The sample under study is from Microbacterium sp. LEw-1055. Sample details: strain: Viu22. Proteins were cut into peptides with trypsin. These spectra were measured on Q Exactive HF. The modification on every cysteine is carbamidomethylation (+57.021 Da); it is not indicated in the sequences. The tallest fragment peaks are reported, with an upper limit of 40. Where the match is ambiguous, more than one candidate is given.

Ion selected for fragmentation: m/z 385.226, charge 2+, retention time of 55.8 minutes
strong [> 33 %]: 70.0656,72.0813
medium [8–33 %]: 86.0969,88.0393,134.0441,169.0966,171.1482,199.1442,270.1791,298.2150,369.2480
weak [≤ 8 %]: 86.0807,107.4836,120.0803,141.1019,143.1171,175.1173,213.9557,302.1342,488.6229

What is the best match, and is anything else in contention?
VVVAVPAD (confident)

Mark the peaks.
- 70.0656: imm. P
- 72.0813: imm. V
- 88.0393: imm. D
- 134.0441: y1
- 141.1019: int(PA-28)
- 169.0966: int(PA)
- 171.1482: a2
- 199.1442: b2
- 270.1791: int(VVA)
- 298.2150: b3
- 302.1342: y3
- 369.2480: b4

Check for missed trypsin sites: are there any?
Count: 0.

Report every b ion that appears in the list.
b2, b3 and b4.

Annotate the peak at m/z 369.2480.
The peak at m/z 369.2480 is the ion b4, which here means the first 4 residues (VVVA), charge 1+.

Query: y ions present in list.
y1 and y3.